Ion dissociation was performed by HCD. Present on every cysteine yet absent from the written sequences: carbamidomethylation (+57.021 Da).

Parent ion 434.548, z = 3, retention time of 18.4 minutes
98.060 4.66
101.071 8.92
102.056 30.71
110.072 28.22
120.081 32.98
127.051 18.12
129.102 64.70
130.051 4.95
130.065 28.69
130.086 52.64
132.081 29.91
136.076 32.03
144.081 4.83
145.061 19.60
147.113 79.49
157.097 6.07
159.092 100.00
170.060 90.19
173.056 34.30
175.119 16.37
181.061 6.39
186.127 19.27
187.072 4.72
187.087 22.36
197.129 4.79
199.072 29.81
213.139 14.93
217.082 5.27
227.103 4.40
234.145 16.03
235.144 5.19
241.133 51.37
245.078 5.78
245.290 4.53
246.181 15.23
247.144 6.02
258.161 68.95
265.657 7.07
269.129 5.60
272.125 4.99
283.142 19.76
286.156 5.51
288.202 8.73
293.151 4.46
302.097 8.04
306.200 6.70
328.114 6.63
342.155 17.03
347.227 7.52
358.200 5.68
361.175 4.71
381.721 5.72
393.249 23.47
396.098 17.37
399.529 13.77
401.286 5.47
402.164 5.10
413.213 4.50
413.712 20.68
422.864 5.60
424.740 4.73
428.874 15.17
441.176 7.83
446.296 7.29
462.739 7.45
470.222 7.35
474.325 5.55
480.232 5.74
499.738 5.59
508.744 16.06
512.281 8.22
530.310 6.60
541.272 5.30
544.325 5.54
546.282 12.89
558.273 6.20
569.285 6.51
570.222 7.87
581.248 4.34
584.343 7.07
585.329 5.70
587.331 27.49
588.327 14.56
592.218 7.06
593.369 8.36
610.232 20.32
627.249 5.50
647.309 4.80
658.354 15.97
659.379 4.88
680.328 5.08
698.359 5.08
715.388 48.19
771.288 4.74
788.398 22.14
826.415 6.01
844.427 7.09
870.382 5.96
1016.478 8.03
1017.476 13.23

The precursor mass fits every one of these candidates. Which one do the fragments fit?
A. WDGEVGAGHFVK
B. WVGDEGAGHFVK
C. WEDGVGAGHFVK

It is B, WVGDEGAGHFVK. Tally of matched b and y ions: 11 for A, 15 for B and 11 for C.

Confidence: 99%
Marked peaks: 147.113 y(1); 246.181 y(2); 393.249 y(3); 197.129 y(3)++; 530.310 y(4); 265.657 y(4)++; 587.331 y(5); 715.388 y(7); 358.200 y(7)++; 844.427 y(8); 480.232 y(9)++; 1016.478 y(10); 508.744 y(10)++; 558.273 y(11)++; 286.156 b(2); 129.102 y(1)-H2O; 130.086 y(1)-NH3; 698.359 y(7)-NH3; 826.415 y(8)-H2O; 413.712 y(8)-H2O++; 499.738 y(10)-H2O++; 258.161 a(2); 428.874 precursor-NH3+++; 272.125 int VGD; 302.097 int GDE; 342.155 int GHF; 102.056 Imm-E; 110.072 Imm-H; 120.081 Imm-F; 159.092 Imm-W